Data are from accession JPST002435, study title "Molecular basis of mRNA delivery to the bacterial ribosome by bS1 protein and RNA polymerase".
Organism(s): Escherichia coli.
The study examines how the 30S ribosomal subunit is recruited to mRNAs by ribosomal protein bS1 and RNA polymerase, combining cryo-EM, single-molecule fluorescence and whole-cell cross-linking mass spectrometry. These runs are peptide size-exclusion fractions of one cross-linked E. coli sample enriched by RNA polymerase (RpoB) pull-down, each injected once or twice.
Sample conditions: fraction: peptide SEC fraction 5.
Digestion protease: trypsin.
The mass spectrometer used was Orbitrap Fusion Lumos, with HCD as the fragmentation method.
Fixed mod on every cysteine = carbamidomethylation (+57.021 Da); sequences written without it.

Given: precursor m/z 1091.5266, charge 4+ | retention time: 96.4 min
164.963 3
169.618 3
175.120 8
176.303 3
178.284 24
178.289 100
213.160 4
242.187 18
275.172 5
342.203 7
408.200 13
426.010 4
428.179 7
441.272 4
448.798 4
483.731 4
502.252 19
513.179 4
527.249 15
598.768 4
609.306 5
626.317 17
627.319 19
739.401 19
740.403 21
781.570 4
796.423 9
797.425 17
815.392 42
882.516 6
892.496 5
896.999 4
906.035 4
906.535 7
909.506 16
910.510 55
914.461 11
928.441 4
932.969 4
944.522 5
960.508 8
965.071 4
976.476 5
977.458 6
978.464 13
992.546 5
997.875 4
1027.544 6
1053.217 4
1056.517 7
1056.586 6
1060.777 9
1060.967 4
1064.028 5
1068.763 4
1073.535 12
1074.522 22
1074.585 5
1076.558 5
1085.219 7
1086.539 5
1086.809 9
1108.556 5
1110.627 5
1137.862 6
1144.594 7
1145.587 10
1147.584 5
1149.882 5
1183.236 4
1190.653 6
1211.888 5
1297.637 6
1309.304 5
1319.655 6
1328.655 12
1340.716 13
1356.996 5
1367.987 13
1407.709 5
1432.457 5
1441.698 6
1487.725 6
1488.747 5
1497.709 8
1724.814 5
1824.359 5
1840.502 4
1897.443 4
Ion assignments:
y1: 175.120
b2: 213.160
b3: 342.203
y7++: 408.200
y7: 815.392
y8: 914.461
y9: 1027.544
y31+++: 1149.882
b14: 1487.725
b28++: 1497.709
Candidates:
1. IVEDMASGLSHYLADQGFDSLQEM(+15.99)VGLANNNIVPAEDLDR | about even
2. IVEDM(+15.99)ASGLSHYLADQGFDSLQEMVGLANNNIVPAEDLDR | less likely